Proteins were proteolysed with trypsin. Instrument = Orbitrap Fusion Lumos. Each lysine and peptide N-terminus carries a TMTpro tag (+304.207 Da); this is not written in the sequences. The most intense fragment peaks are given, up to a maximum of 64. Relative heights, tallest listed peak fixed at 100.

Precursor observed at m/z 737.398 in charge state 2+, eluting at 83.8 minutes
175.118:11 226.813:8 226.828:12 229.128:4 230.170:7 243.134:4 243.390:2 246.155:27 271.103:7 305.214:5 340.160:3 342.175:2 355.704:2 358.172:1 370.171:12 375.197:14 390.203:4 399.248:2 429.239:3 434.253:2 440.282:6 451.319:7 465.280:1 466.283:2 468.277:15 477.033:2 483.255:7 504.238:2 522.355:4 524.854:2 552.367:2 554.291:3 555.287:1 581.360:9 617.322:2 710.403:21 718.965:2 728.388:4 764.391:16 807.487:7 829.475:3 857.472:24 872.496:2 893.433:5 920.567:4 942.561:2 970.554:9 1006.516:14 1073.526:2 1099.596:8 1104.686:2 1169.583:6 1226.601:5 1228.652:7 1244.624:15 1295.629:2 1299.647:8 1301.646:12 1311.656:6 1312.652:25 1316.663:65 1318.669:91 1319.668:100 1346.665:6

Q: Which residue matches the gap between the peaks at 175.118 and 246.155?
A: The step is 71.037; alanine (A) has residue mass 71.037 and matches it.

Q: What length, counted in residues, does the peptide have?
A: The peptide has 9 residues.

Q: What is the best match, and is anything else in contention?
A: YLEFLEEAR [firm]

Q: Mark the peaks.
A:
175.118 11 y(1)
226.813 8 none
226.828 12 none
229.128 4 y(2)-NH3
230.170 7 none
243.134 4 none
243.390 2 none
246.155 27 y(2)
271.103 7 none
305.214 5 cleaved tag
340.160 3 none
342.175 2 none
355.704 2 none
358.172 1 y(3)-NH3
370.171 12 none
375.197 14 y(3)
390.203 4 int LEF
399.248 2 none
429.239 3 none
434.253 2 none
440.282 6 a(1)
451.319 7 none
465.280 1 none
466.283 2 none
468.277 15 b(1)
477.033 2 none
483.255 7 none
504.238 2 y(4)
522.355 4 none
524.854 2 none
552.367 2 none
554.291 3 none
555.287 1 none
581.360 9 b(2)
617.322 2 y(5)
710.403 21 b(3)
718.965 2 none
728.388 4 p-H2O 2+
764.391 16 y(6)
807.487 7 none
829.475 3 a(4)
857.472 24 b(4)
872.496 2 none
893.433 5 y(7)
920.567 4 none
942.561 2 a(5)
970.554 9 b(5)
1006.516 14 y(8)
1073.526 2 none
1099.596 8 b(6)
1104.686 2 none
1169.583 6 none
1226.601 5 none
1228.652 7 none
1244.624 15 none
1295.629 2 none
1299.647 8 none
1301.646 12 none
1311.656 6 none
1312.652 25 none
1316.663 65 none
1318.669 91 none
1319.668 100 none
1346.665 6 none

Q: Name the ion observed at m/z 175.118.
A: m/z 175.118 is due to y(1), that is, the last residue (R), charge 1+.

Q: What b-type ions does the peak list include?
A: b1, b2, b3, b4, b5 and b6.

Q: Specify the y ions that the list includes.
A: y1, y2, y3, y4, y5, y6, y7 and y8.

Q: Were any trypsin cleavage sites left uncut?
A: None present.